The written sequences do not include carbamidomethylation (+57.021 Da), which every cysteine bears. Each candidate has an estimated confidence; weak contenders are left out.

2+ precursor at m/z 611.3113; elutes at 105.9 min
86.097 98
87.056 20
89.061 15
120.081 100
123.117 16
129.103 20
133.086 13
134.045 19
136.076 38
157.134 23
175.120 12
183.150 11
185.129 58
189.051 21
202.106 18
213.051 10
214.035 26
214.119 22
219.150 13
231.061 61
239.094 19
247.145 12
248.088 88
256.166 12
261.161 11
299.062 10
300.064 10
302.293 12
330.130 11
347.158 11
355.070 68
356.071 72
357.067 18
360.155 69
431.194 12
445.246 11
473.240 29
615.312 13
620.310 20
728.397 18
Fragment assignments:
134.045	y1
248.088	y2
347.158	y3
185.129	b2
256.166	b3
615.312	b6
728.397	b7
231.061	y2-NH3
330.130	y3-NH3
157.134	a2
214.119	internal VN
219.150	internal FV-CO
247.145	internal FV
261.161	internal LF
360.155	internal PFD
431.194	internal APFD
473.240	internal PFDL
620.310	internal PFDLF
86.097	Imm-L/I
87.056	Imm-N
120.081	Imm-F
Potential peptides:
  LAAPFDLFVND (99%)
Elemental formula: C58H84N12O17
Calculated monoisotopic mass: 1220.6077 Da
Precursor error: +0.3 ppm
Share of listed intensity explained: 63%
Backbone bonds with an ion: 7 of 10
Observed mass: 1220.608 Da

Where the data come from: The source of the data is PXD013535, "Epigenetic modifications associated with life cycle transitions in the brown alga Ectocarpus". The biological source of the sample is Ectocarpus siliculosus. Sample details: strain: Ec32; material: histones from isolated nuclei; extract: acid-extracted histones, SDS-PAGE gel band, protease digest. The peptides come from proteins digested with trypsin. Instrument used: Q Exactive HF-X. Fragmentation used: HCD.